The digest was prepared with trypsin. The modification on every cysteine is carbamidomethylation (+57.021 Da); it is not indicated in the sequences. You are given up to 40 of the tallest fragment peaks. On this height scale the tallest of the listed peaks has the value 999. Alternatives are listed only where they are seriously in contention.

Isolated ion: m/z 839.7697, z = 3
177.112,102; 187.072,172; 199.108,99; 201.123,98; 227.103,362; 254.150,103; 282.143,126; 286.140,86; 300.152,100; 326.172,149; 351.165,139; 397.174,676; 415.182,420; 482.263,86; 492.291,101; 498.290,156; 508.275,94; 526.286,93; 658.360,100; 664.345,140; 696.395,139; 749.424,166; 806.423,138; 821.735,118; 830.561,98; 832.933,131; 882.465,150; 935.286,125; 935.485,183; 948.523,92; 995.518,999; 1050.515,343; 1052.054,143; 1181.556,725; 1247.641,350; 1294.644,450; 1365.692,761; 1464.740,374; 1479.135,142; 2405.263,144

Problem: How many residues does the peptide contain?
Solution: Its length is 23 residues.

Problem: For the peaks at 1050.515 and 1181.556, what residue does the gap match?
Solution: Subtraction gives 131.041, which matches the residue mass of methionine (M) (131.040).

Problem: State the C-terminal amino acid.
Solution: Arginine (R)

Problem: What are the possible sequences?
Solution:
#1 EGLDLPEVSLVAIMDADKEGFLR | 0.99

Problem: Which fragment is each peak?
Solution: 492.291 = y4 | 749.424 = y6 | 935.485 = y8 | 1050.515 = y9 | 1181.556 = y10 | 1294.644 = y11 | 1365.692 = y12 | 1464.740 = y13 | 832.933 = y15++ | 882.465 = y16++ | 995.518 = y18++ | 1052.054 = y19++ | 187.072 = b2 | 300.152 = b3 | 415.182 = b4 | 282.143 = b3-H2O | 397.174 = b4-H2O | 199.108 = internal-PE-CO | 201.123 = internal-SL | 227.103 = internal-PE | 286.140 = internal-GLD | 326.172 = internal-DLP | 526.286 = internal-PEVSL

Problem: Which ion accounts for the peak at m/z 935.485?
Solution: At m/z 935.485: y8, corresponding to the last 8 residues (ADKEGFLR), charge 1+.

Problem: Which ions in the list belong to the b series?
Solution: b2, b3 and b4.

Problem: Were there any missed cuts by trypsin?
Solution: missed=1; after K18.

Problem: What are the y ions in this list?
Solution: y4, y6, y8, y9, y10, y11, y12, y13, y15, y16, y18 and y19.